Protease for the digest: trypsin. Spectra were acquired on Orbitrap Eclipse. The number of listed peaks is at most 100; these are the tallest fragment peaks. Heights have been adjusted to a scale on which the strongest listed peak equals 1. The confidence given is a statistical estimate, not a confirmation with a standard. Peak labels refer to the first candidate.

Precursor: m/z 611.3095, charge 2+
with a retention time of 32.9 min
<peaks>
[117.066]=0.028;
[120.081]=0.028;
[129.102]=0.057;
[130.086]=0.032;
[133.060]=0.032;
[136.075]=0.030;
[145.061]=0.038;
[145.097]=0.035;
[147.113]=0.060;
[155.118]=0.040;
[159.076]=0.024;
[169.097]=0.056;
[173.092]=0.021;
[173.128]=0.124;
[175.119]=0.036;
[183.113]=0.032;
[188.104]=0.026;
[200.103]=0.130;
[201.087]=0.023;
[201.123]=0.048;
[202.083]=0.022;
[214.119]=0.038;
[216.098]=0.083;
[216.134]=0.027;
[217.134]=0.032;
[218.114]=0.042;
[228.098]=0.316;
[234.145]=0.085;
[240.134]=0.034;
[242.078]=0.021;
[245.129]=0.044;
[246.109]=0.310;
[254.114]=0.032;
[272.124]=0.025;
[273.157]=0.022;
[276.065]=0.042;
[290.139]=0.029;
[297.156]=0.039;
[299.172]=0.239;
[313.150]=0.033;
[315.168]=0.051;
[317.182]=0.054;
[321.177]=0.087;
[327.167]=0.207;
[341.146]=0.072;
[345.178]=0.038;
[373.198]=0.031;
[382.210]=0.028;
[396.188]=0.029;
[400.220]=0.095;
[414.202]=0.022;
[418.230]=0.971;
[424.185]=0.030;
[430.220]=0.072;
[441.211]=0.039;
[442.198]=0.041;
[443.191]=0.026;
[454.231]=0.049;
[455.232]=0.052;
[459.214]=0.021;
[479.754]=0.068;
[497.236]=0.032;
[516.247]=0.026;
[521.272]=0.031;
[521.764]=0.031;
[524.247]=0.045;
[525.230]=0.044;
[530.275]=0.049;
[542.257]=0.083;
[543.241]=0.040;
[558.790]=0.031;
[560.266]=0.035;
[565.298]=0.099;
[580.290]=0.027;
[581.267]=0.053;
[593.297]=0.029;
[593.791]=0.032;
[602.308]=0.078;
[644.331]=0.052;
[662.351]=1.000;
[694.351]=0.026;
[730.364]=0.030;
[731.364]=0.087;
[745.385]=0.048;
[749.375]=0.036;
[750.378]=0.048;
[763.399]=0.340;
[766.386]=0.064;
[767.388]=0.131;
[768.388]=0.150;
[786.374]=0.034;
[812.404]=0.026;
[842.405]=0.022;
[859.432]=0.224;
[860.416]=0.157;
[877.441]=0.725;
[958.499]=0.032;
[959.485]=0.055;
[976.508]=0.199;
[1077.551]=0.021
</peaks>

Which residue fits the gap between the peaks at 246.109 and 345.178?
The gap is 99.069, which matches valine (V), residue mass 99.068.

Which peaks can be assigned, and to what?
147.113	y1
234.145	y2
321.177	y3
418.230	y4
565.298	y5
662.351	y6
763.399	y7
877.441	y8
976.508	y9
1077.551	y10
145.061	b2
246.109	b3
345.178	b4
560.266	b6
129.102	y1-H2O
130.086	y1-NH3
216.134	y2-H2O
400.220	y4-H2O
745.385	y7-H2O
373.198	y7-H2O(2+)
859.432	y8-H2O
860.416	y8-NH3
430.220	y8-H2O(2+)
958.499	y9-H2O
959.485	y9-NH3
479.754	y9-H2O(2+)
530.275	y10-H2O(2+)
558.790	y11-H2O(2+)
228.098	b3-H2O
327.167	b4-H2O
441.211	b5-H2O
542.257	b6-H2O
543.241	b6-NH3
786.374	b8-H2O
117.066	a2
218.114	a3
317.182	a4
602.308	precursor-H2O(2+)
159.076	int(GT)
173.128	int(TV-CO)
183.113	int(TV-H2O)
188.104	int(NT-CO)
201.123	int(TV)
214.119	int(VN)
216.098	int(NT)
217.134	int(PF-CO)
245.129	int(PF)
254.114	int(PSS-H2O)
272.124	int(PSS)
297.156	int(TVN-H2O)
313.150	int(NTP)
315.168	int(TVN)
516.247	int(PFPSS)
120.081	immonium F

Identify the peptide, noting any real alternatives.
{"SGTVNTPFPSSK": "99%"}

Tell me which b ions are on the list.
b2, b3, b4 and b6.

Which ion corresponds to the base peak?
The peak at m/z 662.351 is the ion y6, which here means the last 6 residues (PFPSSK), charge 1+.